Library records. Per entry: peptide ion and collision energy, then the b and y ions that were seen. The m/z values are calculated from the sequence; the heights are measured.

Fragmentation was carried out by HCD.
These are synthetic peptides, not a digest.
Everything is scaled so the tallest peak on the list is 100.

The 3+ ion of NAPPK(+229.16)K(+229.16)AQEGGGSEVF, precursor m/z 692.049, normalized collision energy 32
[
(166.086,67) y1
(186.087,23) b2
(265.155,26) y2
(283.140,10) b3
(547.858,8) b6^2+
(583.377,8) b7^2+
(647.406,15) b8^2+
(711.927,18) b9^2+
(740.438,10) b10^2+
(768.949,8) b11^2+
(797.459,13) b12^2+
(840.975,15) b13^2+
(896.504,15) y13^2+
(905.497,100) b14^2+
(945.030,26) y14^2+
(955.031,26) b15^2+
]

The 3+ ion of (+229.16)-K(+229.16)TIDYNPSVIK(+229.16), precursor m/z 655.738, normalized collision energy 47
[
(294.218,9) b1^2+
(294.718,2) y3^2+
(344.742,20) b2^2+
(376.276,56) y1
(401.284,9) b3^2+
(458.797,100) b4^2+
(489.360,33) y2
(540.329,7) b5^2+
(587.428,8) b1
(588.428,12) y3
(597.350,12) b6^2+
(675.460,10) y4
(688.476,3) b2
(772.513,10) y5
(801.560,2) b3
(916.587,12) b4
(1079.650,1) b5
(1193.693,3) b6
]